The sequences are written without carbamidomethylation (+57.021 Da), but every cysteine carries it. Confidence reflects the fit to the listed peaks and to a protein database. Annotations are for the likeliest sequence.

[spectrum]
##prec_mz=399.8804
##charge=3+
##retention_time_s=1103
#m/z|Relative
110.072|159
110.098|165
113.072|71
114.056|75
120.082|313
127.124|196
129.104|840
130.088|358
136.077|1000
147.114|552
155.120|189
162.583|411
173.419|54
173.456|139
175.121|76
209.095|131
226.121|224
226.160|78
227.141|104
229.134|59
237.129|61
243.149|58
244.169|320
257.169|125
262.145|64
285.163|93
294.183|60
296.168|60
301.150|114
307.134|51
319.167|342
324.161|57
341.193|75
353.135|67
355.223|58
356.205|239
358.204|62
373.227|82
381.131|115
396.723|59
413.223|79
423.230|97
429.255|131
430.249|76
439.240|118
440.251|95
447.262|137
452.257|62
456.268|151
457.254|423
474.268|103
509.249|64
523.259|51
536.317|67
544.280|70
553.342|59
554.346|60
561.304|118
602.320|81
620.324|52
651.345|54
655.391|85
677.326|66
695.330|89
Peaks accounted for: 147.114 is y1 +K | 262.145 is y2 +D | 319.167 is y3 +G | 447.262 is y4 +K | 561.304 is y5 +N | 155.120 is b1 +[Delta:H(2)C(2)]-K | 373.227 is b3 +FA | 474.268 is b4 +T | 440.251 is b7^2 +YNK | 129.104 is y1-H2O | 130.088 is y1-NH3 | 301.150 is y3-H2O | 429.255 is y4-H2O | 544.280 is y5-NH3 | 285.163 is b2-NH3 | 355.223 is b3-H2O | 356.205 is b3-NH3 | 456.268 is b4-H2O | 457.254 is b4-NH3 | 620.324 is b5-NH3 | 127.124 is a1 | 120.082 is imm F | 136.077 is imm Y
Putative peptide: [Delta:H(2)C(2)]-KFATYNKGDK [probable, 90%]
Error: +0.3 ppm
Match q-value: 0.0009
Order taken from the database: F2-A3

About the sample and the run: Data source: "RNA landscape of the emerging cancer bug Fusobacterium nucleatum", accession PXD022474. Sample from Fusobacterium nucleatum subsp. nucleatum ATCC 23726. Protease: trypsin. MS2 spectra: HCD, acquired on Orbitrap Fusion.